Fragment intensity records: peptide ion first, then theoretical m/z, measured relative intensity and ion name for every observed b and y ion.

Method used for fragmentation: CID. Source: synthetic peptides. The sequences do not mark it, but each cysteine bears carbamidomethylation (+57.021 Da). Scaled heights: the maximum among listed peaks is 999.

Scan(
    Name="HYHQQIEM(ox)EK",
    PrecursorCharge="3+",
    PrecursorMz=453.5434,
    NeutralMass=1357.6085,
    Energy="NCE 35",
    peaks={
    147.1128: (37, "y1"),
    212.0990: (37, "y3^2+"),
    219.5979: (92, "b3^2+"),
    276.1554: (74, "y2"),
    283.6271: (407, "b4^2+"),
    301.1295: (370, "b2"),
    333.1624: (130, "y5^2+"),
    347.6564: (999, "b5^2+"),
    397.1917: (74, "y6^2+"),
    404.1985: (333, "b6^2+"),
    423.1908: (333, "y3"),
    438.1884: (389, "b3"),
    461.2209: (37, "y7^2+"),
    468.7198: (130, "b7^2+"),
    529.7504: (37, "y8^2+"),
    552.2334: (740, "y4"),
    566.2470: (259, "b4"),
    606.7587: (314, "b9^2+"),
    611.2820: (500, "y9^2+"),
    665.3174: (740, "y5"),
    694.3056: (92, "b5"),
    793.3760: (185, "y6"),
    807.3896: (55, "b6"),
    936.4323: (37, "b7")
}
)

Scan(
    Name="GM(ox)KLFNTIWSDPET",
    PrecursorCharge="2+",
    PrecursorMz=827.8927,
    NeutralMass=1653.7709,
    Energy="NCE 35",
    peaks={
    333.1591: (10, "b3"),
    346.1609: (490, "y3"),
    446.2432: (50, "b4"),
    461.1878: (100, "y4"),
    548.2198: (100, "y5"),
    593.3116: (130, "b5"),
    655.3159: (20, "b11^2+"),
    707.3545: (110, "b6"),
    725.8643: (20, "y12^2+"),
    734.2991: (999, "y6"),
    768.3636: (230, "b13^2+"),
    808.4022: (110, "b7"),
    847.3832: (100, "y7"),
    921.4863: (789, "b8"),
    948.4309: (100, "y8"),
    1062.4739: (140, "y9"),
    1107.5656: (410, "b9"),
    1194.5975: (150, "b10"),
    1209.5422: (70, "y10"),
    1309.6245: (789, "b11"),
    1322.6263: (50, "y11"),
    1450.7213: (20, "y12")
}
)

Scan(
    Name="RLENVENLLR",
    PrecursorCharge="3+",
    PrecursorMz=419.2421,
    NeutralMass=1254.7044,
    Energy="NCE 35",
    peaks={
    175.1190: (180, "y1"),
    200.1212: (20, "b3^2+"),
    201.1472: (40, "y3^2+"),
    257.1426: (20, "b4^2+"),
    258.1686: (110, "y4^2+"),
    270.1924: (30, "b2"),
    288.2030: (280, "y2"),
    306.6768: (460, "b5^2+"),
    322.6899: (160, "y5^2+"),
    371.1981: (779, "b6^2+"),
    372.2242: (120, "y6^2+"),
    399.2350: (80, "b3"),
    401.2871: (549, "y3"),
    428.2196: (100, "b7^2+"),
    429.2456: (30, "y7^2+"),
    484.7616: (220, "b8^2+"),
    493.7669: (30, "y8^2+"),
    513.2780: (529, "b4"),
    515.3300: (999, "y4"),
    541.3036: (130, "b9^2+"),
    550.3090: (40, "y9^2+"),
    612.3464: (370, "b5"),
    644.3726: (380, "y5"),
    741.3890: (50, "b6"),
    855.4319: (20, "b7")
}
)

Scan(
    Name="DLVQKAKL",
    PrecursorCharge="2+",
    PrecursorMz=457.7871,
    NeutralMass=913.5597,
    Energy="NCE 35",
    peaks={
    132.1019: (14, "y1"),
    229.1183: (999, "b2"),
    230.1681: (101, "y4^2+"),
    260.1969: (174, "y2"),
    294.1974: (14, "y5^2+"),
    328.1867: (507, "b3"),
    331.2340: (159, "y3"),
    343.7316: (883, "y6^2+"),
    392.2398: (188, "b7^2+"),
    400.2737: (739, "y7^2+"),
    584.3402: (72, "b5"),
    587.3875: (898, "y5"),
    655.3774: (333, "b6"),
    686.4559: (941, "y6"),
    783.4723: (174, "b7")
}
)

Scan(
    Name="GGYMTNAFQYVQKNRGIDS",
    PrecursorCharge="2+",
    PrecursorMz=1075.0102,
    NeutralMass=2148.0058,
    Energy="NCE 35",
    peaks={
    510.2017: (20, "b5"),
    547.2834: (30, "y5"),
    661.3264: (80, "y6"),
    695.2817: (30, "b7"),
    727.8730: (10, "y12^2+"),
    763.3915: (20, "y13^2+"),
    789.4213: (90, "y7"),
    801.8721: (20, "b14^2+"),
    820.4130: (40, "y14^2+"),
    842.3502: (20, "b8"),
    870.9368: (40, "y15^2+"),
    879.9227: (20, "b15^2+"),
    908.4334: (50, "b16^2+"),
    917.4799: (140, "y8"),
    936.4571: (30, "y16^2+"),
    964.9754: (60, "b17^2+"),
    970.4088: (60, "b9"),
    1016.5483: (90, "y9"),
    1017.9887: (70, "y17^2+"),
    1022.4889: (999, "b18^2+"),
    1046.4995: (100, "y18^2+"),
    1133.4720: (20, "b10"),
    1179.6117: (130, "y10"),
    1232.5405: (50, "b11"),
    1307.6703: (90, "y11"),
    1360.5990: (20, "b12"),
    1454.7386: (90, "y12"),
    1488.6940: (20, "b13"),
    1525.7758: (30, "y13"),
    1602.7369: (10, "b14"),
    1639.8187: (20, "y14")
}
)

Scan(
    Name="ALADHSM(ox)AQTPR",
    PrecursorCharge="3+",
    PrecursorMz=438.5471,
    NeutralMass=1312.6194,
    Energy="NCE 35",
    peaks={
    185.1284: (120, "b2"),
    272.1717: (10, "y2"),
    371.6631: (30, "b7^2+"),
    373.2194: (50, "y3"),
    407.1816: (20, "b8^2+"),
    471.2109: (30, "b9^2+"),
    472.2244: (20, "y8^2+"),
    501.2780: (20, "y4"),
    529.7378: (50, "y9^2+"),
    565.2564: (999, "y10^2+"),
    572.3151: (20, "y5"),
    621.7984: (60, "y11^2+")
}
)